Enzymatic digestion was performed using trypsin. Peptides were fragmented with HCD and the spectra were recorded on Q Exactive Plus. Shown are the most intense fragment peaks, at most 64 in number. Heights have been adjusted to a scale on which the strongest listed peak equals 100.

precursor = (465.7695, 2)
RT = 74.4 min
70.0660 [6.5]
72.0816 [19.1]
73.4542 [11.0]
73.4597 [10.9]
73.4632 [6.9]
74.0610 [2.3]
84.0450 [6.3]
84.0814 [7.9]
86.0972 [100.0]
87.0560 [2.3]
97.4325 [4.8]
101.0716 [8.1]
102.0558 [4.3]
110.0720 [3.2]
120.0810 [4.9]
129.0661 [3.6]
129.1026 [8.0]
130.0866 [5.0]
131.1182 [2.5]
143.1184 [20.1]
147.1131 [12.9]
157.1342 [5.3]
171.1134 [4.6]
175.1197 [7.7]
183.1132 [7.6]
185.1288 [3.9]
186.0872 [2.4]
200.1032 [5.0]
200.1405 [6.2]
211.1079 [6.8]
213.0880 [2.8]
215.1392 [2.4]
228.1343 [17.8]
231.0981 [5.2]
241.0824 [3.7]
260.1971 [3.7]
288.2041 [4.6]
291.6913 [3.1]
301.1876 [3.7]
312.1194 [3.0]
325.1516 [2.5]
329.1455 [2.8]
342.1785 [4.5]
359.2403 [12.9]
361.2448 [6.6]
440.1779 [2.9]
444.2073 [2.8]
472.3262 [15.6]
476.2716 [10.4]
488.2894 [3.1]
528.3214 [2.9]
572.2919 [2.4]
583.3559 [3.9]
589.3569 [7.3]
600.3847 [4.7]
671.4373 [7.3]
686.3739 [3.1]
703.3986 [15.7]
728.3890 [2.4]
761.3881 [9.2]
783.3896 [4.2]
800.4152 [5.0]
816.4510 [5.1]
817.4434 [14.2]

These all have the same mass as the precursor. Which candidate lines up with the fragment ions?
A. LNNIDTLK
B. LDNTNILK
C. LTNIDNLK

LNNIDTLK, candidate A. Count of matched b and y ions: 9 for A, 4 for B and 4 for C.

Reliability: 99%
Marked peaks:
- 147.1131: y1
- 260.1971: y2
- 361.2448: y3
- 476.2716: y4
- 589.3569: y5
- 703.3986: y6
- 817.4434: y7
- 228.1343: b2
- 342.1785: b3
- 129.1026: y1-H2O
- 130.0866: y1-NH3
- 686.3739: y6-NH3
- 800.4152: y7-NH3
- 211.1079: b2-NH3
- 325.1516: b3-NH3
- 200.1405: a2
- 215.1392: int. TL
- 444.2073: int. NIDT
- 74.0610: Imm-T
- 84.0814: Imm-K-NH3
- 86.0972: Imm-L/I
- 87.0560: Imm-N